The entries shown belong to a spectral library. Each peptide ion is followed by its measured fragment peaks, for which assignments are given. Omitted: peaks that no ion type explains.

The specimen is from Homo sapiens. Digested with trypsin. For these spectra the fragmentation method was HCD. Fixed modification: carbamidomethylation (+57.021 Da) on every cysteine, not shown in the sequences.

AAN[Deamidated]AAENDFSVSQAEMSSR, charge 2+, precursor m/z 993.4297
115.086 206 a2+
143.081 295 b2+
175.119 517 y1+
230.113 174 a3+
240.097 137 b3-H2O+
258.108 999 b3+
262.150 174 y2+
272.123 162 AAE internal
301.150 308 a4+
311.134 113 b4-H2O+
315.128 158 AEN internal
329.145 484 b4+
341.107 155 END-H2O internal
349.182 536 y3+
359.118 117 END internal
372.185 186 a5+
387.149 156 N[Deamidated]AAE internal
400.180 228 b5+
430.154 120 AEND internal
480.222 750 y4+
609.263 318 y5+
680.300 666 y6+
808.356 288 y7+
Probability: 99%